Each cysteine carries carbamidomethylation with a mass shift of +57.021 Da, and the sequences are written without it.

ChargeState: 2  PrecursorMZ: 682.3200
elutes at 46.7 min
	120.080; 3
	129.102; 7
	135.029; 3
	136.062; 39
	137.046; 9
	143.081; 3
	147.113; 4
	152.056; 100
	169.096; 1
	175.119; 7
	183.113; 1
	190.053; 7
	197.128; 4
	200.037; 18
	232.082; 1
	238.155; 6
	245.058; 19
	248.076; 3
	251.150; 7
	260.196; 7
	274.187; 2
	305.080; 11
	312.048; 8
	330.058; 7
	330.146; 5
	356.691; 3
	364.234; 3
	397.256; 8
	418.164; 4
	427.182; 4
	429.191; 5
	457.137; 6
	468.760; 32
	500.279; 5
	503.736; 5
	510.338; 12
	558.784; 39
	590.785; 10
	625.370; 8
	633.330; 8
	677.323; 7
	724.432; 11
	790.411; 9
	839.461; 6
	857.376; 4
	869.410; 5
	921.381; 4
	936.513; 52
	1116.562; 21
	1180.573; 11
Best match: IS(+79.97)M(+15.99)PDVDLHIK 50% or IS(+79.97)M(+15.99)PDVDLHLK 50%
Mass alone cannot separate the I and L versions.
Marked peaks, taking the likeliest candidate: 129.102 -> y1-H2O | 147.113 -> y1 | 183.113 -> b2-H3PO4 | 260.196 -> y2 | 330.146 -> b3-H3PO4 | 364.234 -> internal-LHI | 397.256 -> y3 | 427.182 -> internal-PDVD | 468.760 -> y8 2+ | 503.736 -> b9-H3PO4 2+ | 510.338 -> y4 | 625.370 -> y5 | 633.330 -> prec-H3PO4 2+ | 677.323 -> internal-PDVDLH | 724.432 -> y6 | 839.461 -> y7 | 869.410 -> b8-H3PO4 | 936.513 -> y8

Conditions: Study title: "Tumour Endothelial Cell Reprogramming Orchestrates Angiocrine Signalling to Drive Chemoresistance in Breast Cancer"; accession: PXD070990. Organism of origin: Mus musculus. The study asks how doxorubicin-induced reprogramming of tumour endothelial cells alters angiocrine signalling and promotes chemoresistance in the MMTV-PyMT mouse breast cancer model. For phosphoproteomics, MMTV-PyMT tumour-derived cancer cells were primed with conditioned media from tumour endothelial cells treated with vehicle or doxorubicin, then treated with vehicle (PBS) or doxorubicin for 45 minutes or 2 days. Conditions of this sample: strain: MMTV-PyMT tumour-derived cancer cells; material: cultured tumour epithelial cells; time: 2 days; extract: phosphopeptides (TiO2 enrichment). The digesting enzyme was trypsin. MS instrument: Q Exactive.